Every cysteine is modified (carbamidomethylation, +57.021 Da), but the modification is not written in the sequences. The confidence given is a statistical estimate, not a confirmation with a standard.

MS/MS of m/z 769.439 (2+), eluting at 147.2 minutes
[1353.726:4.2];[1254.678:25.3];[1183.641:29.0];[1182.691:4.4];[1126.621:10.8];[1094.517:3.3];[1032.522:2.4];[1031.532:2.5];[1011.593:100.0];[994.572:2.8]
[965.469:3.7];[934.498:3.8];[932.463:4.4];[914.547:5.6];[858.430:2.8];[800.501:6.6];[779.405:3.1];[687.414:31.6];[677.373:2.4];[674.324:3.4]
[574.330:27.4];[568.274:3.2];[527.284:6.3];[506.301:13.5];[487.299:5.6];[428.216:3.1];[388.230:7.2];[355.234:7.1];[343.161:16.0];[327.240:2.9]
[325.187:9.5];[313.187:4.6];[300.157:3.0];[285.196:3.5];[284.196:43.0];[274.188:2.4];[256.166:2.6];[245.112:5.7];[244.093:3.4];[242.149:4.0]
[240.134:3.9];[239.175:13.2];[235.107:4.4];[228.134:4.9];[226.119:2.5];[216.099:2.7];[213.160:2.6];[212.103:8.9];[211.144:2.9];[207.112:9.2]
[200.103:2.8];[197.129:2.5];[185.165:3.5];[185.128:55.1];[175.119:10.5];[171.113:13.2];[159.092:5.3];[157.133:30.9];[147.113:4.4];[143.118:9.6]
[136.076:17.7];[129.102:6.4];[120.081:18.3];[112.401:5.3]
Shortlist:
* ALVAGDPNIISVNVR (50%)
* AIVAGDPNIISVNVR (50%)
The sequence fits with Ile and with Leu.
Observed mass: 1536.863 Da
Annotation, taking the likeliest candidate: internal VA-CO (143.118), a2+ (157.133), internal VA (171.113), y1+ (175.119), b2+ (185.128), internal LV-CO (185.165), internal PN (212.103), internal LV (213.160), internal NI (228.134), internal AGD (244.093), y2+ (274.188), b3+ (284.196), internal VNV (313.187), internal PNI (325.187), a4+ (327.240), internal VAGD (343.161), b4+ (355.234), y3+ (388.230), y4+ (487.299), y9++ (506.301), b6+ (527.284), y5+ (574.330), y13++ (677.373), y6+ (687.414), y7+ (800.501), y8+ (914.547), y9-NH3+ (994.572), y9+ (1011.593), y10+ (1126.621), y11+ (1183.641), y12+ (1254.678)

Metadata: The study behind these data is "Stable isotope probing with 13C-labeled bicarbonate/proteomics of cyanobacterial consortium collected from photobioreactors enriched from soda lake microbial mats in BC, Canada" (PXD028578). The sample comes from Phormidium sp. OSCR. Stable isotope probing with 13C-bicarbonate combined with metaproteomics was used to follow carbon transfer from the cyanobacterium Candidatus Phormidium alkaliphilum to heterotrophic members of an alkaliphilic soda-lake consortium. Cultures from a stirred photobioreactor received 2% 13C bicarbonate under a 16:8 h light:dark cycle. Samples were taken initially and at the end of each day and night over two days. Cell pellets lysed in SDT buffer with bead beating and heating; FASP tryptic digestion; nanoLC on 50 cm PepMap C18 column, 260 min gradient, Q Exactive Plus Orbitrap; 13C/12C of peptides by Calis-p. Sample details: material: cell pellet; treatment: 13C-bicarbonate (2% 13C); setting: stirred photobioreactor, 16:8 h light:dark. Peptides were produced with trypsin as the protease. For these spectra the fragmentation method was HCD.